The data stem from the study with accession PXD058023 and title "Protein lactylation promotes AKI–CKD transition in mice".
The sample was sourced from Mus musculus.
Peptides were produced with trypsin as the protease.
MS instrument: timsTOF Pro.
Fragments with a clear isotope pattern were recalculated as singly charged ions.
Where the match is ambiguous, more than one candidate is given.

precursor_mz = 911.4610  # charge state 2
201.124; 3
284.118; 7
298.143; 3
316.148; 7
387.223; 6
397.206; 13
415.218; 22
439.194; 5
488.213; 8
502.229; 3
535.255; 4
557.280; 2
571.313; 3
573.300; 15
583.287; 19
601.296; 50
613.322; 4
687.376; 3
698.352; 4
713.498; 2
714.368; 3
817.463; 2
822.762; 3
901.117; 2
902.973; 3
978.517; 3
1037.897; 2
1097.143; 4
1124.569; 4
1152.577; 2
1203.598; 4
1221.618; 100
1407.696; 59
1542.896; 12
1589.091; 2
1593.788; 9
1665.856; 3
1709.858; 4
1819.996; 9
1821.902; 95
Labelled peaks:
535.255  y5+
1124.569  y9+
1221.618  y10+ +P
1407.696  y11+ +W
1593.788  y13+ +SV
316.148  b3+ +IDS
415.218  b4+ +V
601.296  b5+ +W
698.352  b6+ +P
1203.598  y10-H2O+
298.143  b3-H2O+
397.206  b4-H2O+
583.287  b5-H2O+
201.124  a2+
387.223  a4+
573.300  a5+
1821.902  parent+
488.213  internal-DSVW
Candidates: {"IDSVWPFEK[+86.0368]VADAMK": "very weak, 35%"}